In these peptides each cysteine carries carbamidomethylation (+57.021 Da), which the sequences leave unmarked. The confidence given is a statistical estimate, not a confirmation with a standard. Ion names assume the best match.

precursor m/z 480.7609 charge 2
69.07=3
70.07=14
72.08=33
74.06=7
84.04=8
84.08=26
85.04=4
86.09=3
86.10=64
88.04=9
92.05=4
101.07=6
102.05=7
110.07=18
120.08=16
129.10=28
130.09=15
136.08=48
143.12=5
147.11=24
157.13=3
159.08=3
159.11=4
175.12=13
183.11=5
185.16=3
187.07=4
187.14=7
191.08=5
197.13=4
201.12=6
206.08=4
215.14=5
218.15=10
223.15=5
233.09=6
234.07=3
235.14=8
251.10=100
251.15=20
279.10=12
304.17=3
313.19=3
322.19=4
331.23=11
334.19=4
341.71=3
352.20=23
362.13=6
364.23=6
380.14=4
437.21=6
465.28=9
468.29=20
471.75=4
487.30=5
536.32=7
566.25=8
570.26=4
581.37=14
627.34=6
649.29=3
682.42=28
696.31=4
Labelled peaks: {"y1": 147.11, "y2": 218.15, "y3": 331.23, "y4": 468.29, "y5": 581.37, "y6": 682.42, "y6++": 341.71, "b2": 279.10, "b3": 380.14, "y1-H2O": 129.10, "y1-NH3": 130.09, "y2-NH3": 201.12, "b3-H2O": 362.13, "a1": 88.04, "a2": 251.10, "parent-H2O++": 471.75, "internal TI-CO": 187.14, "internal TI-H2O": 197.13, "internal TI": 215.14, "internal IH-CO": 223.15, "internal IH": 251.15, "internal HLA": 322.19, "internal TIH-H2O": 334.19, "internal TIH": 352.20, "internal IHL": 364.23, "internal TIHL": 465.28, "imm. T": 74.06, "imm. K-NH3": 84.08, "imm. L/I": 86.10, "imm. H": 110.07, "imm. Y": 136.08}
Best match: DYTIHLAK, near certain
Mods: none; Chemical formula: C44H69N11O13; Error: -0.4 ppm; Intensity explained: 72%; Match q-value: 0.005; Order not shown by the fragments: D1-Y2

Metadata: The digestion used trypsin. Acquisition details: instrument Q Exactive, fragmentation HCD.